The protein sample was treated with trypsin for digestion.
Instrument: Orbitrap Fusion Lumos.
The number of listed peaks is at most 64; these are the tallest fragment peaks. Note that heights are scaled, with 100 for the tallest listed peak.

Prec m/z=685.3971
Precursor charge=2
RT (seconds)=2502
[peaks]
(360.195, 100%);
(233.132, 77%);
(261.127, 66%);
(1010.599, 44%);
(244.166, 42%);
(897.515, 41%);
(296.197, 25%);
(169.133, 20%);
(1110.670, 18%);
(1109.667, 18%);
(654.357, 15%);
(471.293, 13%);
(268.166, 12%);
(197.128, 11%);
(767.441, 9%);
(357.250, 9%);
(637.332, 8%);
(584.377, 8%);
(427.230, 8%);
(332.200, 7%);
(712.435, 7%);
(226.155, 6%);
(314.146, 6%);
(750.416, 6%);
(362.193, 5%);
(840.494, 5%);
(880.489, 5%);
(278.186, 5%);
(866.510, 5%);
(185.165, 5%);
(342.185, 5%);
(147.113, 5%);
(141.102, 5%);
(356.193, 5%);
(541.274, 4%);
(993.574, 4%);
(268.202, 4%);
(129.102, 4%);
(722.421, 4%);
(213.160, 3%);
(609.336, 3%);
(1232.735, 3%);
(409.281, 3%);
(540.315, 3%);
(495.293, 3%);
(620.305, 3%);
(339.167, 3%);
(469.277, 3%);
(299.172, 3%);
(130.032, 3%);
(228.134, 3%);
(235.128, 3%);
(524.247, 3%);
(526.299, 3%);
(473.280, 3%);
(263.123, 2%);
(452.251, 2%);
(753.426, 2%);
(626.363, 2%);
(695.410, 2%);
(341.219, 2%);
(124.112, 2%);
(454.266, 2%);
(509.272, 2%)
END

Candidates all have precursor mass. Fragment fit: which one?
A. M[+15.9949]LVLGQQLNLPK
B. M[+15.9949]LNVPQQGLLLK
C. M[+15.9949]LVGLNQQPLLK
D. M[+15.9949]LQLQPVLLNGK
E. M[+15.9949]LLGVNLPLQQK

Candidate A.

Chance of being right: 99%
Marked peaks: 129.102 y1-H2O | 147.113 y1 | 185.165 int(LV-CO) | 197.128 b2-CH4SO | 213.160 int(LV) | 226.155 y2-H2O | 228.134 int(LN) | 233.132 a2 | 244.166 y2 | 261.127 b2 | 296.197 b3-CH4SO | 299.172 int(LGQ) | 314.146 int(GQQ) | 332.200 a3 | 341.219 int(LNL) | 342.185 b3-H2O | 356.193 int(QLN) | 357.250 y3 | 360.195 b3 | 409.281 b4-CH4SO | 427.230 int(LGQQ) | 454.266 y4-NH3 | 469.277 int(QLNL) | 471.293 y4 | 473.280 b4 | 584.377 y5 | 695.410 y6-NH3 | 712.435 y6 | 722.421 b7-CH4SO | 840.494 y7 | 880.489 y8-NH3 | 897.515 y8 | 993.574 y9-NH3 | 1010.599 y9 | 1109.667 y10 | 1110.670 y10 iso1